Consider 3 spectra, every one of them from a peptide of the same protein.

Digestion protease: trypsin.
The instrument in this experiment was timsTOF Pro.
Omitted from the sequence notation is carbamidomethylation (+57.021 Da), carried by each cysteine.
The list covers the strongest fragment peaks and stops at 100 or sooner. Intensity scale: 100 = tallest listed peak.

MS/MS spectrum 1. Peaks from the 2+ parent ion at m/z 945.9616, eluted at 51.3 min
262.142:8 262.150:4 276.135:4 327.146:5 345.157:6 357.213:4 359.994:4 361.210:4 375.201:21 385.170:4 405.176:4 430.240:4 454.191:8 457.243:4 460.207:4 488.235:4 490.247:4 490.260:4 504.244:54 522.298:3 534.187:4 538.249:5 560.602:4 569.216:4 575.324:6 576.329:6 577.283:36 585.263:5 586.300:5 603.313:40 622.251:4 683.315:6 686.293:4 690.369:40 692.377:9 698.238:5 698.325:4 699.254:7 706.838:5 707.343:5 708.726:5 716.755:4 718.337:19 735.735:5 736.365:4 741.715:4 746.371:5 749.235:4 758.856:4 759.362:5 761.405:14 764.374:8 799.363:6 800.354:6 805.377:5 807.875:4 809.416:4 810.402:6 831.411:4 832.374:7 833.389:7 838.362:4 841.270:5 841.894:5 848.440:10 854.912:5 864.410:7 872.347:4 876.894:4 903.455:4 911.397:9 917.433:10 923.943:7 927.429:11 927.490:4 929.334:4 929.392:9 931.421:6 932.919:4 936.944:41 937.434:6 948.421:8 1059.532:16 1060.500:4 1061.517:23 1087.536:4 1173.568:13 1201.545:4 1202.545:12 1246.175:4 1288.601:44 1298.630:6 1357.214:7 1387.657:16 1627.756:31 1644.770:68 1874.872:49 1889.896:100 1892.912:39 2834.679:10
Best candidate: FVQEVDNNPSALSEVDK - 99%
Explained peaks:
m/z 262.142: y2
m/z 361.210: y3
m/z 490.247: y4
m/z 577.283: y5
m/z 690.369: y6
m/z 761.405: y7
m/z 848.440: y8
m/z 1059.532: y10
m/z 1173.568: y11
m/z 1288.601: y12
m/z 1387.657: y13
m/z 758.856: y14++
m/z 1644.770: y15
m/z 375.201: b3
m/z 504.244: b4
m/z 603.313: b5
m/z 718.337: b6
m/z 832.374: b7
m/z 1201.545: b11
m/z 831.411: y8-NH3
m/z 927.490: y9-H2O
m/z 1627.756: y15-NH3
m/z 929.392: b8-NH3
m/z 936.944: prec-H2O++
m/z 937.434: prec-NH3++
m/z 759.362: y14++ isotope

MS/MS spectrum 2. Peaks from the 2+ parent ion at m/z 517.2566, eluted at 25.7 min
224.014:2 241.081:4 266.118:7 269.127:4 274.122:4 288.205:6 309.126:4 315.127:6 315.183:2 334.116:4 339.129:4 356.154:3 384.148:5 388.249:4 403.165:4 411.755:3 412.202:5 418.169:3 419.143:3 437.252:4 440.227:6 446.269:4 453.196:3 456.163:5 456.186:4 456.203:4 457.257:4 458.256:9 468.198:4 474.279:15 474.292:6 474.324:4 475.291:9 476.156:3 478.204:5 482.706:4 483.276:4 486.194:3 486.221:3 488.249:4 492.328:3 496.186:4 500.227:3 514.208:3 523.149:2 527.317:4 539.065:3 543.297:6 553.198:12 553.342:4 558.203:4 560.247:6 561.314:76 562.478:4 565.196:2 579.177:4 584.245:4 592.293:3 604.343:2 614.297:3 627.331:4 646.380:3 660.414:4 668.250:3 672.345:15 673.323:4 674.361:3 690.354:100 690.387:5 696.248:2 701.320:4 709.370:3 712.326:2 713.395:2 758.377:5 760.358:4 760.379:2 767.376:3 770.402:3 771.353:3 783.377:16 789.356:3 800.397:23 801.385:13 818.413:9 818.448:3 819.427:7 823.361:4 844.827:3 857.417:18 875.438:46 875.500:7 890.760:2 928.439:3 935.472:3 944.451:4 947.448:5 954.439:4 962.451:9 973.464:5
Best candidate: ASGQESWLR - 99%
Explained peaks:
m/z 288.205: y2
m/z 474.279: y3
m/z 561.314: y4
m/z 690.354: y5
m/z 818.413: y6
m/z 875.438: y7
m/z 962.451: y8
m/z 457.257: y3-NH3
m/z 543.297: y4-H2O
m/z 672.345: y5-H2O
m/z 673.323: y5-NH3
m/z 800.397: y6-H2O
m/z 801.385: y6-NH3
m/z 857.417: y7-H2O
m/z 944.451: y8-H2O
m/z 315.127: internal-GQE

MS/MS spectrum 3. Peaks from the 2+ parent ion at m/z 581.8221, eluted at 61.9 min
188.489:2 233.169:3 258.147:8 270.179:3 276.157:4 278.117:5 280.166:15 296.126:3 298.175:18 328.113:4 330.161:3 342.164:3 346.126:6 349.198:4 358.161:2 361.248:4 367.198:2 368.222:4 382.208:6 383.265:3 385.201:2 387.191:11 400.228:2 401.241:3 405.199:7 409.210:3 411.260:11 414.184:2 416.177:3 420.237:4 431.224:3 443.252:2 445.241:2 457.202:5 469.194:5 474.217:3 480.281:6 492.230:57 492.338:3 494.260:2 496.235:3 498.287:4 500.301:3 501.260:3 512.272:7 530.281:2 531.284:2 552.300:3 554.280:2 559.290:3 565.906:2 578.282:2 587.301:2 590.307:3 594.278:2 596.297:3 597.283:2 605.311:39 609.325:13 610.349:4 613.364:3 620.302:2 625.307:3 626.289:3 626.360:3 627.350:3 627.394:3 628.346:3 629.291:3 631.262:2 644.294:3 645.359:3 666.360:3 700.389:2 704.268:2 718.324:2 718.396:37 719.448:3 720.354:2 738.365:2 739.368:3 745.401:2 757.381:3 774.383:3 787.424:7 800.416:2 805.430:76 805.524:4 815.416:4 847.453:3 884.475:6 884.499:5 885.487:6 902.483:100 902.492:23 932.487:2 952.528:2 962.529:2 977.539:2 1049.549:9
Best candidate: LFPSLISEEK - 99%
Explained peaks:
m/z 276.157: y2
m/z 405.199: y3
m/z 492.230: y4
m/z 605.311: y5
m/z 718.396: y6
m/z 805.430: y7
m/z 902.483: y8
m/z 1049.549: y9
m/z 445.241: b4
m/z 258.147: y2-H2O
m/z 387.191: y3-H2O
m/z 474.217: y4-H2O
m/z 587.301: y5-H2O
m/z 700.389: y6-H2O
m/z 787.424: y7-H2O
m/z 884.475: y8-H2O
m/z 233.169: a2
m/z 280.166: internal-PSL-H2O
m/z 298.175: internal-PSL
m/z 328.113: internal-SEE-H2O
m/z 346.126: internal-SEE
m/z 401.241: internal-SLIS
m/z 411.260: internal-PSLI
m/z 443.252: internal-LISE

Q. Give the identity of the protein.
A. Multiple inositol polyphosphate phosphatase 1 (LOC116055165, A0A8C9ZC02, Sander lucioperca).

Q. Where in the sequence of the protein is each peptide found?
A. ASGQESWLR (109-117), LFPSLISEEK (153-162), FVQEVDNNPSALSEVDK (218-234).

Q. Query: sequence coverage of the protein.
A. Residues covered: 36; residues in the protein: 465; coverage: 8%.